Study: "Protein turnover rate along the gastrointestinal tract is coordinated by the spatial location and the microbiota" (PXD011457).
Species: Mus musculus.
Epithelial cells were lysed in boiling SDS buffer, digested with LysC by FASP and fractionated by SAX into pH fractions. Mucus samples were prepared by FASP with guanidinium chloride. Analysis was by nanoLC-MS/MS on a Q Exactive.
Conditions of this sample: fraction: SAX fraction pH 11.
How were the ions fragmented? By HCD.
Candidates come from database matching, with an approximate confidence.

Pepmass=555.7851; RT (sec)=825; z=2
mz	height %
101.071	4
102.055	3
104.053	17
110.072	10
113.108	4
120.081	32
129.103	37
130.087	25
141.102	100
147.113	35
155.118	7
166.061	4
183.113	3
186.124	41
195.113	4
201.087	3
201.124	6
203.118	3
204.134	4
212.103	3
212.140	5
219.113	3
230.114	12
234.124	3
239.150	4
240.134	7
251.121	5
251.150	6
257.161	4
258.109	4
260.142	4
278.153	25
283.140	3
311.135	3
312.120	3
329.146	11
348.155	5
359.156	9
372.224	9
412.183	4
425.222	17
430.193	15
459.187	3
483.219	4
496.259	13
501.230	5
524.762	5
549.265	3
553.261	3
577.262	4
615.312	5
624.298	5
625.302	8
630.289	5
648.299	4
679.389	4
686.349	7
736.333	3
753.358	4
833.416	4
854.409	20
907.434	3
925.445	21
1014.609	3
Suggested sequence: (+57.02)-KATQEAFMK
Chance of being right: 0.70
Not ruled out: K(+57.02)ATQEAFMK [0.20]
Measured neutral mass: 1109.556 Da
Peak annotations under the best match: 101.071 imm(Q), 102.055 imm(E), 104.053 imm(M), 120.081 imm(F), 129.103 y1-H2O, 130.087 y1-NH3, 147.113 y1, 186.124 b1, 201.087 internal-EA, 212.103 internal-TQ-H2O, 219.113 internal-AF, 230.114 internal-TQ, 239.150 b2-H2O, 240.134 b2-NH3, 257.161 b2, 258.109 internal-QE, 260.142 y2-H2O, 278.153 y2, 311.135 internal-QEA-H2O, 329.146 internal-QEA, 348.155 internal-EAF, 359.156 internal-TQE, 425.222 y3, 430.193 internal-ATQE, 496.259 y4, 615.312 b5, 625.302 y5, 686.349 b6, 736.333 y6-NH3, 753.358 y6, 833.416 b7, 854.409 y7, 907.434 y8-H2O, 925.445 y8